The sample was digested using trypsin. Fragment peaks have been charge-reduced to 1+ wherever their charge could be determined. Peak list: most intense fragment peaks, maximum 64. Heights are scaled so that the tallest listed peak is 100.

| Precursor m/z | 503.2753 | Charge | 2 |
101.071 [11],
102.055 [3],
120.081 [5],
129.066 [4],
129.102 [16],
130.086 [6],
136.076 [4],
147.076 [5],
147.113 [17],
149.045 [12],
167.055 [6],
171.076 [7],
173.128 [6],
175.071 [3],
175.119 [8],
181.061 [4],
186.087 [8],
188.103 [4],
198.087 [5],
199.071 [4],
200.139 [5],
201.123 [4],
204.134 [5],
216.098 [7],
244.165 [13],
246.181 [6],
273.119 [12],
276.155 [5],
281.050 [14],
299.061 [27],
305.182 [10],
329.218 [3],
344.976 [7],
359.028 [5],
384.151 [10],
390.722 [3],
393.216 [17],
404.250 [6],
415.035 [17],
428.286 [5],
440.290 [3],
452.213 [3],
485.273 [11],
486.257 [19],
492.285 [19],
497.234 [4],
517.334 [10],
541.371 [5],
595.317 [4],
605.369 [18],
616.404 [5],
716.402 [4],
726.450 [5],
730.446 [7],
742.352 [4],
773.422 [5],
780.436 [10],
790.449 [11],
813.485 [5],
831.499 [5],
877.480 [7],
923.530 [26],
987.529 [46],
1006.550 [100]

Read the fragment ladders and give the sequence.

Precursor m/z 503.2753, charge 2+, neutral mass 1004.536 Da.

y series, C-terminal end first, starting from the mass of water plus a proton (19.018):
y1 147.113: +128.095 = K
y2 246.181: +99.068 = V
y3 393.216: +147.035 = M(+15.99)
y4 492.285: +99.069 = V
y5 605.369: +113.084 = L/I
y7 790.449: +185.080 = possibly A + N, or G + Q
y8 877.480: +87.031 = S
Last y -> MH+ (whole peptide): 128.06 = Q

b series, N-terminal residue first, counted from a proton (1.007):
b2 216.098: +215.091 = possibly N + T, or Q + S
b3 273.119: +57.021 = G

Across the two ladders, b 273.119 to the complement of y 605.369: 128.06 = Q

The peptide assignment is QSGQLVM(ox)VK, for which the calculated mass is 1004.532 Da. The steps do not tell L from I, so the letters chosen there are not shown by the ladders.

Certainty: 99%
Peak assignments: a1 at 101.071, y1-H2O at 129.102, y1-NH3 at 130.086, y1 at 147.113, a2 at 188.103, b2-H2O at 198.087, b2-NH3 at 199.071, b2 at 216.098, y2 at 246.181, b3 at 273.119, y3-CH4SO at 329.218, b4-NH3 at 384.151, y3 at 393.216, y4-CH4SO at 428.286, y4 at 492.285, b5-NH3 at 497.234, y5-CH4SO at 541.371, b6-H2O at 595.317, y5 at 605.369, y6-NH3 at 716.402, y7-CH4SO at 726.450, b7-H2O at 742.352, y7-NH3 at 773.422, y7 at 790.449, y8-CH4SO at 813.485, y8 at 877.480